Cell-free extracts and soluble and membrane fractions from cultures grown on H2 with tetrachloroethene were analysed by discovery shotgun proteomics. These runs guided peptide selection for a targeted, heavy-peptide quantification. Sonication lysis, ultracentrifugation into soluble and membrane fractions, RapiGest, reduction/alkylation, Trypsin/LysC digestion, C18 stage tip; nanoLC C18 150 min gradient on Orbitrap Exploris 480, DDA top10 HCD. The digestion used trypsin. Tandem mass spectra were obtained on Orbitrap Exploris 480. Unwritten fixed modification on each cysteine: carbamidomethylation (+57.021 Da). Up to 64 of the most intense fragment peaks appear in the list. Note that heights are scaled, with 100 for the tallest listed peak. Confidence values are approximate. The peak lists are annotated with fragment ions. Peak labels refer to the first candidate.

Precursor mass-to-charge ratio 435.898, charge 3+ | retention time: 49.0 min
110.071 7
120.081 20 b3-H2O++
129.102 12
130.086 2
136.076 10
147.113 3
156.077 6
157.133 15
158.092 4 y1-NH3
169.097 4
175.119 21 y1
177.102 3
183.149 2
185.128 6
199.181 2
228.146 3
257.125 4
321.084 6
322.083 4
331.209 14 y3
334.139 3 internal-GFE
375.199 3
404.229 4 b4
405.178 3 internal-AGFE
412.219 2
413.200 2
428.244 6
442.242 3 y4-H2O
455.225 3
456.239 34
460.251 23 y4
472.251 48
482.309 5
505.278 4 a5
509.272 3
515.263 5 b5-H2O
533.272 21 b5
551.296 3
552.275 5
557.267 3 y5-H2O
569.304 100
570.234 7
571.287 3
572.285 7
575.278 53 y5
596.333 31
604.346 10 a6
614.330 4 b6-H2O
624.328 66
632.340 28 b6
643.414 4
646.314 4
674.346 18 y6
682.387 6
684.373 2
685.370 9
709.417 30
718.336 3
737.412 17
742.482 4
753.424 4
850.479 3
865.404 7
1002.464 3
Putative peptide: KAGFEVVDEGVR, probability 0.99
Calculated monoisotopic mass: 1304.6725 Da
Matched intensity: 32%
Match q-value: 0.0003
Neutral mass: 1304.672 Da
Probably co-isolated: RAPMPALPPAER, 3+, precursor 435.91. Ions: b2 228.15, y3 375.20, b4 456.24, y4 472.25, y5 569.30, b6 624.33, y6 682.39, b7 737.41, y7 753.42, y8 850.48